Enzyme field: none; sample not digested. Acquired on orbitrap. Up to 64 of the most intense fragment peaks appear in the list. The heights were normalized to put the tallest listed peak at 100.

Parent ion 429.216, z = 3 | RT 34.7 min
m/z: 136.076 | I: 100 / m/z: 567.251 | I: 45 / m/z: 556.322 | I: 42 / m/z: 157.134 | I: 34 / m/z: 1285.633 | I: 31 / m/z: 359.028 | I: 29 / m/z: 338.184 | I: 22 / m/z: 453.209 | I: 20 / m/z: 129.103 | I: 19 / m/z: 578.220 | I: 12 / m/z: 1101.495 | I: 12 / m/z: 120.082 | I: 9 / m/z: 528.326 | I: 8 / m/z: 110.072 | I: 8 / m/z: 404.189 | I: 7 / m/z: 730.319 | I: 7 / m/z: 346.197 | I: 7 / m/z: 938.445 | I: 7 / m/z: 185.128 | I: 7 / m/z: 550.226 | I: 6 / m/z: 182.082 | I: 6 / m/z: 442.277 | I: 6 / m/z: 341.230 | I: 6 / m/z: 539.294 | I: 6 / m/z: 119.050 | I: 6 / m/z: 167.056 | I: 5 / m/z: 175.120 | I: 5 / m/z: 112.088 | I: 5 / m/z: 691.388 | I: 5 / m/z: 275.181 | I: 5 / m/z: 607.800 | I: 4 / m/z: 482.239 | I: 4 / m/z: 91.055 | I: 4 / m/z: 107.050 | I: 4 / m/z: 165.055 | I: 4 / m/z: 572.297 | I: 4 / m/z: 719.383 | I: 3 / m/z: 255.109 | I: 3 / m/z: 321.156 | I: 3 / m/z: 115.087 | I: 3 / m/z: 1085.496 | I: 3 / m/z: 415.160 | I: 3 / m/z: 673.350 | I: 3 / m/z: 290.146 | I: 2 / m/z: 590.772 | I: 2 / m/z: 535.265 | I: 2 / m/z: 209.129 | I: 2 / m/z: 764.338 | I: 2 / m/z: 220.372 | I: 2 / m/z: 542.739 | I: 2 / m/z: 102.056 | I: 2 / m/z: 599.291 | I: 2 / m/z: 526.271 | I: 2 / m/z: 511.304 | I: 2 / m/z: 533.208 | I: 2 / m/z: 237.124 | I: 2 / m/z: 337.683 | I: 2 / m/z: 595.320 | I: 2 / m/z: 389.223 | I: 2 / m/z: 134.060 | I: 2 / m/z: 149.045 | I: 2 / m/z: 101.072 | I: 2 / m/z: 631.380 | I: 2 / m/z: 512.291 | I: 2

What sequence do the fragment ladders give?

For precursor m/z 429.216 and charge 3+: neutral mass 1284.626 Da.

y ladder (C-terminus first), start = water + proton (19.018):
y1 182.082: +163.064 = Y
y2 338.184: +156.102 = R
y3 453.209: +115.025 = D
y4 567.251: +114.042 = N
y5 730.319: +163.068 = Y
y(n) 1101.495: +371.176 = an open gap
From the last y ion to the whole peptide (MH+): 184.14 = a gap consistent with A + L/I

Reading the b ions from the N-terminus, with a proton (1.007) as the start:
b2 185.128: +184.121 = a gap consistent with A + L/I
b3 341.230: +156.102 = R
b4 442.277: +101.047 = T
b5 556.322: +114.045 = N
b6 719.383: +163.061 = Y

Reading, N- to C-terminus: {184.121}RTNYNDRY (unresolved stretches are given as masses).

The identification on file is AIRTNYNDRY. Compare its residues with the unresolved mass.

- AI: calculated 184.121, observed 184.121
Calculated mass 1284.621 Da; observed 1284.626 Da.

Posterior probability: 0.99
Labelled peaks:
imm R-NH3 112.088
imm Y 136.076
a2 157.134
y1 182.082
b2 185.128
y2-NH3 321.156
y2 338.184
b3 341.230
b4 442.277
y3 453.209
a5 528.326
internal-RTNY 535.265
b5-NH3 539.294
y8-NH3++ 542.739
y4-NH3 550.226
b5 556.322
y4 567.251
y9-NH3++ 599.291
y9++ 607.800
a6 691.388
b6 719.383
y5 730.319
y8 1101.495
prec 1285.633